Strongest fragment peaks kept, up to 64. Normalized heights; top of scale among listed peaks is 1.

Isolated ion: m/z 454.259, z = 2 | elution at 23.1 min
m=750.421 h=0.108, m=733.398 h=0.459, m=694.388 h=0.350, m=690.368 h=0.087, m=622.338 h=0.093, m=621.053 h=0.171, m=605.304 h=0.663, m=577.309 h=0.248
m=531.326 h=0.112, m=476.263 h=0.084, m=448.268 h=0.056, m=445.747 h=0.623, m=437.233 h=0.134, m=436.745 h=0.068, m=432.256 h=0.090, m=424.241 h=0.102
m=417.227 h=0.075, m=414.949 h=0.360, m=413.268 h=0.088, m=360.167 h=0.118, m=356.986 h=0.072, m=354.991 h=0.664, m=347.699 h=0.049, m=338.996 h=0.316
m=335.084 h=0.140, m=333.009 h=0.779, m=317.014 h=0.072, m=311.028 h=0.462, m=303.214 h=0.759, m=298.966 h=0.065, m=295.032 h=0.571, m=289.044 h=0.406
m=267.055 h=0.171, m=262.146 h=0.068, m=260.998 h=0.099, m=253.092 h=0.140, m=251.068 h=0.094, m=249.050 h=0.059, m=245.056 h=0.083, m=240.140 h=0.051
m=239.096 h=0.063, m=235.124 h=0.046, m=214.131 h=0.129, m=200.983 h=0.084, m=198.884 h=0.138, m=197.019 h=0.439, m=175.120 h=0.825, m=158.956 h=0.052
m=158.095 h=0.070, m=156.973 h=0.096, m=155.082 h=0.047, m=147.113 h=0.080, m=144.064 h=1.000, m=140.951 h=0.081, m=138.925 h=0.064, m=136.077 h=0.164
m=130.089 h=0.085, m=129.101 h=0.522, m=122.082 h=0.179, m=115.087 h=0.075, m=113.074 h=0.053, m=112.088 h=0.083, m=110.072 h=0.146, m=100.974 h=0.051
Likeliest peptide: GRYVEKR - 98%
Elemental formula: C39H66N14O11
Monoisotopic mass: 906.5035 Da
Share of listed intensity explained: 35%
Bond coverage: 5 of 6
Order not fixed by the main ion series: G1-R2
Explained peaks:
112.088	imm. R-NH3
136.077	imm. Y
158.095	y1-NH3
175.120	y1
214.131	b2
303.214	y2
347.699	y5++
360.167	b3-NH3
432.256	y3
445.747	precursor-NH3++
448.268	a4
476.263	b4
531.326	y4
577.309	a5
605.304	b5
694.388	y5
733.398	b6

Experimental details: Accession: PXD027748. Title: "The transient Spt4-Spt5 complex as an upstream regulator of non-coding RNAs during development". Species: Paramecium tetraurelia. The study examines the role of the Spt4-Spt5 elongation complex in germline non-coding transcription during meiosis in Paramecium tetraurelia. Cells expressing 3xFLAG-tagged Spt4mB or Spt5m, and control cells, were harvested at the start of the sexual cycle, and anti-FLAG pull-downs were analysed by mass spectrometry to identify interacting proteins. Sample details: material: whole-cell extract; time: beginning of sexual cycle (meiosis); medium: WGP medium, then starved; extract: anti-FLAG immunoprecipitate. Enzymatic digestion was performed using trypsin. The instrument used was Q Exactive.